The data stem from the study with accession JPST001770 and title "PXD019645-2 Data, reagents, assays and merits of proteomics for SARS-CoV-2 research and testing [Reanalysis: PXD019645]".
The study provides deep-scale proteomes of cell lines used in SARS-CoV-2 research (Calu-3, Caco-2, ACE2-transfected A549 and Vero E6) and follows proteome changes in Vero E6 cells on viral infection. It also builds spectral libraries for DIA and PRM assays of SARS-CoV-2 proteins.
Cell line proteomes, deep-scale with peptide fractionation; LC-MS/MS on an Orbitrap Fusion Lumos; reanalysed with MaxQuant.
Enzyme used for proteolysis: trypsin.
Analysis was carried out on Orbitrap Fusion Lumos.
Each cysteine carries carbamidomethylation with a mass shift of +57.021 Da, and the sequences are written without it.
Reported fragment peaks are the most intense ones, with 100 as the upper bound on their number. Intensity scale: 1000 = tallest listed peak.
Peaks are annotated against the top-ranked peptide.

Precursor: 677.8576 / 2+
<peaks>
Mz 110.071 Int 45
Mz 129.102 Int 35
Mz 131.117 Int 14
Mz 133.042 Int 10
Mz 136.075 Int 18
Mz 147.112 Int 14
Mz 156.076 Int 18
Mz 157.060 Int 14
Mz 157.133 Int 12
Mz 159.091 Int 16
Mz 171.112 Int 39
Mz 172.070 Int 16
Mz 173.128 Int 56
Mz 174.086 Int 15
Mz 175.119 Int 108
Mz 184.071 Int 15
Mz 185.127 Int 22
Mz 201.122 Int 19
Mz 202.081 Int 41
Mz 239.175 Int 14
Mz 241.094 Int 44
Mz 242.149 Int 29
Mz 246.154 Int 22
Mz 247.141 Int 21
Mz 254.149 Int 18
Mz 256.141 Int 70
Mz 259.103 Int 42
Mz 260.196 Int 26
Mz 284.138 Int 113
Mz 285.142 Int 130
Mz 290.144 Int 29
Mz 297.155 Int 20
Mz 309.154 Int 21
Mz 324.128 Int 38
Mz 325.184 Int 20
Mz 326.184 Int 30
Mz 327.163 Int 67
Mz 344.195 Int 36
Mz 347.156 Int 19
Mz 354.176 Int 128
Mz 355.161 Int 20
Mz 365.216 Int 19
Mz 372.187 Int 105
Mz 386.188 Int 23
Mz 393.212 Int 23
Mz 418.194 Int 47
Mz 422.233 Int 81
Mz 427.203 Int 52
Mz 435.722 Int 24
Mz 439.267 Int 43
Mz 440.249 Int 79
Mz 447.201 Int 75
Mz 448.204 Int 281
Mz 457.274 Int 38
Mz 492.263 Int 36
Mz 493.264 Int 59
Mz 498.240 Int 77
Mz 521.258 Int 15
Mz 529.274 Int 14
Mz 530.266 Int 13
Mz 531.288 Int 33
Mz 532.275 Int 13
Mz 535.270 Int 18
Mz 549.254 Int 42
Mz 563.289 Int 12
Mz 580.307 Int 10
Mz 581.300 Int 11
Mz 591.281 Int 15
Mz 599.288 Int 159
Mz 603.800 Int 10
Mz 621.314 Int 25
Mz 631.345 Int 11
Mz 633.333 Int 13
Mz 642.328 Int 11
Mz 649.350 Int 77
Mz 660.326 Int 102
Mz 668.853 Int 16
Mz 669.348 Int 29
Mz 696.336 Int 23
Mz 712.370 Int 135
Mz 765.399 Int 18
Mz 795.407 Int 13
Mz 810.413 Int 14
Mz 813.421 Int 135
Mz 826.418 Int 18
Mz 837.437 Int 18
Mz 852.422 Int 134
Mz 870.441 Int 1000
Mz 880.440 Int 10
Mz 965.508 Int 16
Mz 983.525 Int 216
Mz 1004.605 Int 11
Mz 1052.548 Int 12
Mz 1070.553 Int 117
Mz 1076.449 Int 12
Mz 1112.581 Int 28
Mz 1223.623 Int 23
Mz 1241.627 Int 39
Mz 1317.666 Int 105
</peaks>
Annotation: 175.119: y1 +R, 290.144: y2 +D, 427.203: y3 +H, 498.240: y4 +A, 599.288: y5 +T, 712.370: y6 +L, 813.421: y7 +T, 870.441: y8 +G, 435.722: y8^2, 983.525: y9 +I, 492.263: y9^2, 1070.553: y10 +S, 1241.627: y12 +GN, 621.314: y12^2, 171.112: b2 +LG, 372.187: b4 +NS, 795.407: y7-H2O, 852.422: y8-H2O, 965.508: y9-H2O, 1052.548: y10-H2O, 1223.623: y12-H2O, 354.176: b4-H2O, 355.161: b4-NH3, 668.853: p-H2O^2, 669.348: p-NH3^2, 172.070: GN internal, 173.128: SI-CO internal, 174.086: NS-CO internal, 184.071: NS-H2O internal, 201.122: SI internal, 202.081: NS internal, 241.094: GNS-H2O internal, 259.103: GNS internal, 324.128: AHD internal, 110.071: imm H
Likeliest peptide: LGNSIGTLTAHDR
Confidence in the match: almost certain, 99%
Modifications: none | Precursor mass error: +0.4 ppm | Matched intensity: 57% | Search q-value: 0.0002 | Precursor neutral mass: 1353.701 Da